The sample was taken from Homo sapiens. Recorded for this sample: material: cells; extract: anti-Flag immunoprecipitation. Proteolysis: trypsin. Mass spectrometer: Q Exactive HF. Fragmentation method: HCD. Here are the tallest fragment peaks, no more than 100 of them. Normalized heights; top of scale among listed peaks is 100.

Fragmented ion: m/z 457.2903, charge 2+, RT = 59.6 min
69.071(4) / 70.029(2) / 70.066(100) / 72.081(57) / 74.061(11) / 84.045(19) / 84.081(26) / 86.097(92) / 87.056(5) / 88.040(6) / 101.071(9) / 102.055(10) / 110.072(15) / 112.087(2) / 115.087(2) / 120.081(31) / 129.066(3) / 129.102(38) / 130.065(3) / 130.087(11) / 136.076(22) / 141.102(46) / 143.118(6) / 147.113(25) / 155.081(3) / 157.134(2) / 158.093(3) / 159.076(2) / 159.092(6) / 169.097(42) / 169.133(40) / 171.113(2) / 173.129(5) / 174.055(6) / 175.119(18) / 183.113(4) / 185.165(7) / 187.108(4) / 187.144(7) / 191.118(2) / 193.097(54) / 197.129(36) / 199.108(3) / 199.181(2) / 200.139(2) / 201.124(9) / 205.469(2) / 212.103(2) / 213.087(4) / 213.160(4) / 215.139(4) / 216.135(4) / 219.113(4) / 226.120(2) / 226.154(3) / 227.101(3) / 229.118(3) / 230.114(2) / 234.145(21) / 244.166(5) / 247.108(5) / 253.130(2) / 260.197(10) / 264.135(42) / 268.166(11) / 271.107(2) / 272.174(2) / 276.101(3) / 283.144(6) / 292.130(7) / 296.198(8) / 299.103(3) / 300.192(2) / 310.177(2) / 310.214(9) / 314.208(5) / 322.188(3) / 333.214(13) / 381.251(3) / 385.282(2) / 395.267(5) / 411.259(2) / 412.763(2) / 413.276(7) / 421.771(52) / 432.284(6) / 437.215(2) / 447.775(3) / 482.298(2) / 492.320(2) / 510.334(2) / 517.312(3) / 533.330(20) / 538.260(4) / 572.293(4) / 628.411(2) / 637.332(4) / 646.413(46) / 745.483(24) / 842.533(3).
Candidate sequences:
1) APVLTVVSK (0.99)
PTMs: none | Elemental formula: C42H76N10O12 | Calculated monoisotopic mass: 912.5644 Da | From protein: Unconventional myosin-XIX (MYO19, Q96H55) | Neutral mass: 912.566 Da | Order not fixed by the main ion series: none
Assigned peaks:
70.066,imm P
72.081,imm V
74.061,imm T
84.081,imm K-NH3
86.097,imm L/I
129.102,y(1)-H2O
130.087,y(1)-NH3
141.102,a(2)
147.113,y(1)
169.097,b(2)
169.133,PV-CO internal
173.129,TV-CO internal
183.113,TV-H2O internal
185.165,VL-CO internal
187.108,VS internal
187.144,LT-CO internal
197.129,PV internal
201.124,TV internal
213.160,VL internal
215.139,LT internal
216.135,y(2)-H2O
234.145,y(2)
268.166,b(3)
296.198,VLT-H2O internal
300.192,TVV internal
310.214,PVL internal
314.208,VLT internal
333.214,y(3)
381.251,b(4)
411.259,PVLT internal
412.763,y(8)-H2O++
413.276,VLTV internal
421.771,y(8)++
432.284,y(4)
482.298,b(5)
533.330,y(5)
646.413,y(6)
745.483,y(7)
842.533,y(8)